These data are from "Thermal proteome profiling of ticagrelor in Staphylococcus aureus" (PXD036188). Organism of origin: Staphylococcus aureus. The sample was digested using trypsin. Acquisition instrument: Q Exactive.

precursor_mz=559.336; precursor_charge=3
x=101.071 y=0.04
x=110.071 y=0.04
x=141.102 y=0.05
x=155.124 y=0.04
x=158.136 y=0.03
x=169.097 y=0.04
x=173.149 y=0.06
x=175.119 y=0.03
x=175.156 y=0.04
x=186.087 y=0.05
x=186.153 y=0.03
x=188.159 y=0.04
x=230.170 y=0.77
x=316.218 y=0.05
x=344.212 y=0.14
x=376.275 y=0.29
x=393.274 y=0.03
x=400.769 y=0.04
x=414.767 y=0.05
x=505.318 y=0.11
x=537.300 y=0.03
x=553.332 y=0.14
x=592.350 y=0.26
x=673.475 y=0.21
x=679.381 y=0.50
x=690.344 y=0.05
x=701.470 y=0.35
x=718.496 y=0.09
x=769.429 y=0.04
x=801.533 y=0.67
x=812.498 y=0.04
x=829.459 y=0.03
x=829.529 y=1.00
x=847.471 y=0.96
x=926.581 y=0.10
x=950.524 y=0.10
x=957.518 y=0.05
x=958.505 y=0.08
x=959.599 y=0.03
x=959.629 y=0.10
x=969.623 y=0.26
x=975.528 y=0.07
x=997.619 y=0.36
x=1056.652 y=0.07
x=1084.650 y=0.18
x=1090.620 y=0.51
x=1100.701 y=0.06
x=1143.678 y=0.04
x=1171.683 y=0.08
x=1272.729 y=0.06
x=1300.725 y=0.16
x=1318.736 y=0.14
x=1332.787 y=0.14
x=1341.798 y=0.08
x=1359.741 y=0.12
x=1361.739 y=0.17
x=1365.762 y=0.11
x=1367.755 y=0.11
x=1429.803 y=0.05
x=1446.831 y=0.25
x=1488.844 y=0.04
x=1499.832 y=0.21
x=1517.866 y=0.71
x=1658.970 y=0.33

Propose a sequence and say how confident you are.
1) (+229.16)-NK(+229.16)QPASSEK(+229.16): 99%

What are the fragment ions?
y1 376.275
y2 505.318
y3 592.350
y4 679.381
y6 847.471
y7 975.528
y8 1332.787
b1 344.212
b2 701.470
b3 829.529
b4 926.581
b5 997.619
b6 1084.650
b7 1171.683
b8 1300.725
y6-H2O 829.459
y7-H2O 957.518
y7-NH3 958.505
b3-NH3 812.498
a1 316.218
a2 673.475
a3 801.533
a5 969.623
a6 1056.652
a8 1272.729
p-H2O^3 553.332
int(PA-CO) 141.102
int(PA) 169.097
immonium Q 101.071
tag ion 230.170

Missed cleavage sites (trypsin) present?
1, located after K2.